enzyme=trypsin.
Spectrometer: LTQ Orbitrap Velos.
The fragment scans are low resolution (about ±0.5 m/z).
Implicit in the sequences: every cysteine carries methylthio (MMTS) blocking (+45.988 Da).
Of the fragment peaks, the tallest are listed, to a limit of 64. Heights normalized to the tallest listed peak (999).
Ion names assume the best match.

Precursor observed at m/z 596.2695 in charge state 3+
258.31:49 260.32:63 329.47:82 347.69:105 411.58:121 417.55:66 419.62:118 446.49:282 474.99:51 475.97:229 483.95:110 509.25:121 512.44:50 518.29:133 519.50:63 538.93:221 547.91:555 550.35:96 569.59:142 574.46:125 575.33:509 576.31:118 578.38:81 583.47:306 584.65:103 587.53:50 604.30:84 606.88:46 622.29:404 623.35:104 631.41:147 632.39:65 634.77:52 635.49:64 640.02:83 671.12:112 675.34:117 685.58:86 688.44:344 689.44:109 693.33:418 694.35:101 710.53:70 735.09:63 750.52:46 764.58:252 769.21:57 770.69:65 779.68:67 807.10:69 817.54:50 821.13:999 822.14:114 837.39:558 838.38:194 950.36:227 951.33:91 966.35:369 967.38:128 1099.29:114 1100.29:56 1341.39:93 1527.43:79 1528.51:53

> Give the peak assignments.
260.32 (y2 +IK); 575.33 (y4 +EW); 688.44 (y5 +L); 837.39 (y6 +C); 966.35 (y7 +E); 483.95 (y7^2+); 547.91 (y8^2+ +Q); 583.47 (y9^2+ +A); 640.02 (y10^2+ +L); 769.21 (y12^2+ +EE); 509.25 (b4); 622.29 (b5 +L); 693.33 (b6 +A); 411.58 (b7^2+ +Q); 950.36 (b8 +E); 475.97 (b8^2+); 1099.29 (b9 +C); 550.35 (b9^2+); 606.88 (b10^2+ +L); 671.12 (b11^2+ +E); 764.58 (b12^2+ +W); 821.13 (b13^2+ +I); 538.93 (y8-18^2+); 574.46 (y9-18^2+); 604.30 (b5-18); 675.34 (b6-18); 576.31 (y4 isotope); 623.35 (b5 isotope); 689.44 (y5 isotope); 694.35 (b6 isotope); 838.38 (y6 isotope); 951.33 (b8 isotope); 967.38 (y7 isotope); 1100.29 (b9 isotope)

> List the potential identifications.
YSEELAQECLEWIK - very high, 99%

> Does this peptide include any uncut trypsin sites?
Missed sites: 0.